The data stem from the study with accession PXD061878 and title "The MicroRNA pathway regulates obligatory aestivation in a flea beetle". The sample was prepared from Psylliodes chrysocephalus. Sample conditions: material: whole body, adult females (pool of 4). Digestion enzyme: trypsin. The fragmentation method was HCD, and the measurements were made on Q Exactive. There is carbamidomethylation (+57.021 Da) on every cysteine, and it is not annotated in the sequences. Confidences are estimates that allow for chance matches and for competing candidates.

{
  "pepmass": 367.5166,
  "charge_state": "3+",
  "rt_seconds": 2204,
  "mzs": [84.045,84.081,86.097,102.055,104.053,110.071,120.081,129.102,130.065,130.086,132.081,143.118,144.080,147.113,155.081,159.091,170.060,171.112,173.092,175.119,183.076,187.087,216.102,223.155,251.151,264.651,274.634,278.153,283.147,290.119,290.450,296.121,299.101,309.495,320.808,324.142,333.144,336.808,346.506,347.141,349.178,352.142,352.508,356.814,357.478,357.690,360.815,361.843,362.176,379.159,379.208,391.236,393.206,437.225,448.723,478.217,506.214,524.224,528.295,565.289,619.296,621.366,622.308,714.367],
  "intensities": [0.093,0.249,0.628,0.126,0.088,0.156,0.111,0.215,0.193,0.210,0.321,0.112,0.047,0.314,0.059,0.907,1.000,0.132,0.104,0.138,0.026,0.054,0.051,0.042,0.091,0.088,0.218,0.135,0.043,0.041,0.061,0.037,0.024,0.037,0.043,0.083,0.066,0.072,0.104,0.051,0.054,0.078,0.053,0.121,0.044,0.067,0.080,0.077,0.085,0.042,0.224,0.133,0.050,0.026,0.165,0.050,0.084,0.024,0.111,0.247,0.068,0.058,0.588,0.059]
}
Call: WEAWHLMK [confident, 99%]
Formula: C53H73N13O11S
Calculated monoisotopic mass: 1099.5273 Da
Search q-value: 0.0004
Source protein: ACB domain-containing protein (PSYICH_LOCUS14509, A0A9P0D8F3)
Species: Psylliodes chrysocephalus
Precursor neutral mass: 1099.528 Da
Order not fixed by the main ion series: W1-E2
Assignments: 84.045 imm E-H2O; 84.081 imm K-NH3; 86.097 imm L/I; 102.055 imm E; 104.053 imm M; 110.071 imm H; 129.102 y1-H2O; 130.086 y1-NH3; 147.113 y1; 159.091 imm W; 264.651 y4++; 278.153 y2; 349.178 y5-NH3++; 357.690 y5++; 361.843 prec-NH3+++; 362.176 prec-NH3+++ M+1; 391.236 y3; 393.206 y6++; 437.225 int. WHL; 448.723 y7-H2O++; 524.224 int. EAWH; 528.295 y4; 714.367 y5